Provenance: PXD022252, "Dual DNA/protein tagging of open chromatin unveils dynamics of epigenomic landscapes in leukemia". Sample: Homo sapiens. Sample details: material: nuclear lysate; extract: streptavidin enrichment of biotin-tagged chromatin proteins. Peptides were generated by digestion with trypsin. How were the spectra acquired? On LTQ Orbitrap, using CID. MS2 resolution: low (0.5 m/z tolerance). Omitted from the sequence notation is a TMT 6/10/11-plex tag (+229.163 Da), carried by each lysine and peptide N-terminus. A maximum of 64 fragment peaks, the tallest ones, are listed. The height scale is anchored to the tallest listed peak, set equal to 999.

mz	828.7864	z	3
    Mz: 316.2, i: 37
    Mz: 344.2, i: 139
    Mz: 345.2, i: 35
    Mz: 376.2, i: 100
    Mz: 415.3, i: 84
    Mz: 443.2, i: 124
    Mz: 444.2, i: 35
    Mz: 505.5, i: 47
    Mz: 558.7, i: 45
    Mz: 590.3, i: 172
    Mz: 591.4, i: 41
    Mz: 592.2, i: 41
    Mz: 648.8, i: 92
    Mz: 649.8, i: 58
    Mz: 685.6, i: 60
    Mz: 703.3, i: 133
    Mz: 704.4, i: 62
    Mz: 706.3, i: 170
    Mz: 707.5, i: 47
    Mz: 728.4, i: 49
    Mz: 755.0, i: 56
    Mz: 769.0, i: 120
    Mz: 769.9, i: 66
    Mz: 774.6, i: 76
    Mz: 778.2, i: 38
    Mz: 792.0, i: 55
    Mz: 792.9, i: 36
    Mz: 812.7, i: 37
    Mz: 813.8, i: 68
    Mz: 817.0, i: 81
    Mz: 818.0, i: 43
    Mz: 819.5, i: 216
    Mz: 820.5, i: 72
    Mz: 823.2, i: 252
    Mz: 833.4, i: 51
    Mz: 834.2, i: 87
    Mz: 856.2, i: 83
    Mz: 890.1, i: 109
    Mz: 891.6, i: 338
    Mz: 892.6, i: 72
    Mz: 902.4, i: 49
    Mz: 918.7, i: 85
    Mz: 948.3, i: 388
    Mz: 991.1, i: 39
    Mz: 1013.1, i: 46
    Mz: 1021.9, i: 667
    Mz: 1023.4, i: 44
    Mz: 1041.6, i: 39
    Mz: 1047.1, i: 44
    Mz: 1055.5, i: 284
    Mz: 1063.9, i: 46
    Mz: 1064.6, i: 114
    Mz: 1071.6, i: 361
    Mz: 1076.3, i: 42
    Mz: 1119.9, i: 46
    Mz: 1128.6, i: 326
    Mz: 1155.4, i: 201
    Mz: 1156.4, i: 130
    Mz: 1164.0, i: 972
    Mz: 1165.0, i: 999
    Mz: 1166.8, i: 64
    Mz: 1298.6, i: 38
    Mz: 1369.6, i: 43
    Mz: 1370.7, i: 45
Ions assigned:
1021.9  y17^2
948.3  y16^2
891.6  y15^2
1055.5  b18^2
819.5  y6
590.3  b3
706.3  y5
344.2  b1
703.3  b4
443.2  b2
890.1  b14^2
376.2  y1
918.7  b15^2
415.3  a2
856.2  y14^2
774.6  b5
820.5  y6 iso1
704.4  b4 iso1
792.0  y13^2
833.4  b13^2
902.4  b6
707.5  y5 iso1
1370.7  y11 iso1
1369.6  y11
591.4  b3 iso1
1298.6  y10
316.2  a1
444.2  b2 iso1
What it could be:
1. NVFIAQNVASLQELGGSEK with a sodium ion in place of a proton (+21.982 Da); the site is not settled (fairly confident)
Source protein: E3 ubiquitin-protein ligase UBR4 (UBR4, Q5T4S7)
Residues: 237-255
Measured neutral mass: 2483.337 Da